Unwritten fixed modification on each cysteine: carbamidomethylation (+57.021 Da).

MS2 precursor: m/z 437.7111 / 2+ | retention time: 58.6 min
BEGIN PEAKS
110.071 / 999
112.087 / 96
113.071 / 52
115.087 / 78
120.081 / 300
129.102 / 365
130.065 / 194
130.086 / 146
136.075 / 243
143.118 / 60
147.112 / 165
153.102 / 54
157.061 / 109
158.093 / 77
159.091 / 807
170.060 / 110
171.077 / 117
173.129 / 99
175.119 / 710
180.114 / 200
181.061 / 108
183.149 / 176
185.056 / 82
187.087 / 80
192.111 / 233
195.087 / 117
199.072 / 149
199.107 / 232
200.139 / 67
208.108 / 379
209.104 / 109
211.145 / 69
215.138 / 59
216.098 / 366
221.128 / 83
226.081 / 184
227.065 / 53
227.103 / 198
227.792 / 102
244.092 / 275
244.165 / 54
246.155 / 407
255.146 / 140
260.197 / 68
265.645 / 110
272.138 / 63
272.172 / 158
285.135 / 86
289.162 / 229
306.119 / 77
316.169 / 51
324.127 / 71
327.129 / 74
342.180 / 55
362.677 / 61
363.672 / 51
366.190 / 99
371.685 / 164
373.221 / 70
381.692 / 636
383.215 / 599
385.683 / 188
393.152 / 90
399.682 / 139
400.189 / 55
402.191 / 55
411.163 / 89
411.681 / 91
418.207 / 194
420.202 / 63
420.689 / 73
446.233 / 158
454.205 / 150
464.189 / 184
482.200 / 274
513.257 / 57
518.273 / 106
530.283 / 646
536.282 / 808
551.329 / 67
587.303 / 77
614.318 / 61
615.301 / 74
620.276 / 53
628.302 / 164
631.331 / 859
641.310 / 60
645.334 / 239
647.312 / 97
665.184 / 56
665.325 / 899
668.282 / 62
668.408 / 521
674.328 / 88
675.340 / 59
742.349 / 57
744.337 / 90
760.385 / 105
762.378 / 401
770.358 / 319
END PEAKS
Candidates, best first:
  NETFHAR (confident, 99%)
Modified residues: none; Calculated monoisotopic mass: 873.4093 Da; Error: -1.9 ppm; Matched intensity: 32%; Cleavages seen: 5 of 6; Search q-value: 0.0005
Fragment annotation:
H immonium	110.071
R-NH3 immonium	112.087
F immonium	120.081
y1-NH3	158.093
y1	175.119
a2	216.098
b2-H2O	226.081
b2-NH3	227.065
b2	244.092
y2	246.155
y4^2+	265.645
y5^2+	316.169
b3-H2O	327.129
y3-NH3	366.190
y6-H2O^2+	371.685
y3	383.215
y4-NH3	513.257
y4	530.283
y5	631.331

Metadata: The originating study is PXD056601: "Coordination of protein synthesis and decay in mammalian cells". The sample comes from Mus musculus. Protein cleavage by trypsin. The instrument was Orbitrap Exploris 480, and the fragmentation method was HCD.